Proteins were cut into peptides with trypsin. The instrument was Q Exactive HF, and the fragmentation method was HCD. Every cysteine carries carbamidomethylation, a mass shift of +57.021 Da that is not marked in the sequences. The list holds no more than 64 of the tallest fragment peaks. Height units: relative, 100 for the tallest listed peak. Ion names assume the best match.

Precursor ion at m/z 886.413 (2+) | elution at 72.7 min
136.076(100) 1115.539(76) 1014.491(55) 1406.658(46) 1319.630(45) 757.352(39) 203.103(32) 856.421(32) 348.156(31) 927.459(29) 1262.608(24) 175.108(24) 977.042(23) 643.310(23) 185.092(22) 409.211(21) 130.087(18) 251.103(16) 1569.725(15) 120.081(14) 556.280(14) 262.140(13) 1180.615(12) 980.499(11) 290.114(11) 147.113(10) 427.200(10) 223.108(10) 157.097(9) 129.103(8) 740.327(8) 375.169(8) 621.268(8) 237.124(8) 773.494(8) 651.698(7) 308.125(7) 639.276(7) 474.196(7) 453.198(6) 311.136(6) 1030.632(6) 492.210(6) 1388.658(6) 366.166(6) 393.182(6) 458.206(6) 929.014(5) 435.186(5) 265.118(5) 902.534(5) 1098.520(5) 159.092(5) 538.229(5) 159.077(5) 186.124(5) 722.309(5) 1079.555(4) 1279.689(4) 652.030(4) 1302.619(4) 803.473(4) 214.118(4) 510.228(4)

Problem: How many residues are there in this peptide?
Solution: 16 residues long.

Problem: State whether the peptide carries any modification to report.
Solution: No modifications to list.

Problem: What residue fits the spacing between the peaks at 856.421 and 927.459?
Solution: The gap is 71.038, which matches alanine (A), residue mass 71.037.

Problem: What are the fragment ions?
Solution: 147.113 is y1; 262.140 is y2; 409.211 is y3; 556.280 is y4; 643.310 is y5; 757.352 is y6; 856.421 is y7; 927.459 is y8; 1014.491 is y9; 1115.539 is y10; 1262.608 is y11; 1319.630 is y12; 1406.658 is y13; 1569.725 is y14; 203.103 is b2; 366.166 is b3; 453.198 is b4; 129.103 is y1-H2O; 130.087 is y1-NH3; 1098.520 is y10-NH3; 1388.658 is y13-H2O; 185.092 is b2-H2O; 348.156 is b3-H2O; 435.186 is b4-H2O; 492.210 is b5-H2O; 639.276 is b6-H2O; 740.327 is b7-H2O; 175.108 is a2; 159.077 is int(SA); 186.124 is int(VN-CO); 214.118 is int(VN); 223.108 is int(YS-CO); 237.124 is int(TY-CO); 251.103 is int(YS); 265.118 is int(TY); 290.114 is int(YSG-H2O); 308.125 is int(YSG); 120.081 is immonium F; 136.076 is immonium Y

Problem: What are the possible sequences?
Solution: TTYSGFTSAVNSFFDK
ID confidence: high

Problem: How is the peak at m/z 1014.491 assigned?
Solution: Peak m/z 1014.491 -> y9: the last 9 residues (SAVNSFFDK), charge 1+.

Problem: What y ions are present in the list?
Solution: y1, y2, y3, y4, y5, y6, y7, y8, y9, y10, y11, y12, y13 and y14.

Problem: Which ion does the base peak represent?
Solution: The ion immonium Y gives the peak at m/z 136.076; it corresponds to the immonium ion of tyrosine.